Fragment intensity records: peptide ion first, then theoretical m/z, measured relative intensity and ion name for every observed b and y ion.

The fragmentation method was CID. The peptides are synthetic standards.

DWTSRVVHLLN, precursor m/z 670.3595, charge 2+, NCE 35
246.145	20	y2
359.229	20	y3
490.193	40	b4
491.249	490	b8++
496.288	110	y4
519.806	20	y9++
547.791	999	b9++
595.356	50	y5
604.333	689	b10++
612.846	140	y10++
646.294	30	b5
745.363	40	b6
844.431	270	b7
937.558	20	y8
981.490	160	b8
1038.605	20	y9
1094.574	70	b9

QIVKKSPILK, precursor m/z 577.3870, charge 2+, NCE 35
456.816	250	y8++
504.334	999	b9++
513.358	999	y9++
557.366	500	y5
685.461	749	y6
813.556	500	y7
894.577	500	b8
912.624	999	y8
1007.661	250	b9

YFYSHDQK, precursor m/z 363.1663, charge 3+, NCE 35
147.113	60	y1
264.132	30	y4++
275.171	230	y2
307.648	50	y5++
311.139	200	b2
349.650	20	b5++
389.180	679	y6++
390.198	370	y3
407.164	340	b6++
462.714	999	y7++
527.257	20	y4
614.289	40	y5

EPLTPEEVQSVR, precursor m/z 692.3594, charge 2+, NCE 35
227.103	10	b2
361.219	60	y3
423.719	280	y7++
441.234	30	b4
472.246	240	y8++
489.278	90	y4
522.770	130	y9++
579.312	110	y10++
588.346	70	y5
627.838	10	y11++
717.389	70	y6
846.432	20	y7
943.484	999	y8
1044.532	40	y9
1157.616	10	y10

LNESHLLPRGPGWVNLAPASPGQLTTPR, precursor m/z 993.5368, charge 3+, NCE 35
562.807	50	y11++
581.268	20	b5
598.325	10	y12++
694.352	90	b6
715.410	20	y6
729.386	30	b13++
772.431	20	y7
778.920	30	b14++
807.436	150	b7
835.942	60	b15++
869.484	120	y8
892.484	260	b16++
928.002	999	b17++
956.516	70	y9
976.529	30	b18++
1012.047	20	b19++
1027.553	20	y10
1055.563	60	b20++
1060.590	10	b9
1086.587	390	y21++
1117.611	10	b10
1124.606	689	y11
1143.129	190	y22++
1195.643	110	y12
1196.630	90	b23++
1199.671	100	y23++
1268.201	10	y24++
1308.727	20	y13
1311.717	20	y25++
1354.219	10	b26++
1376.238	10	y26++
1422.770	30	y14
1556.833	10	b14
1854.997	30	b17

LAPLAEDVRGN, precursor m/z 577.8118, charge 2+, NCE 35
282.181	10	b3
346.183	30	y3
395.265	80	b4
445.252	80	y4
466.302	50	b5
483.274	30	b9++
485.751	999	y9++
511.785	90	b10++
521.270	70	y10++
560.279	220	y5
595.345	20	b6
689.321	70	y6
710.372	40	b7
760.358	60	y7
809.440	50	b8
873.442	10	y8
965.541	30	b9
970.495	50	y9
1022.563	20	b10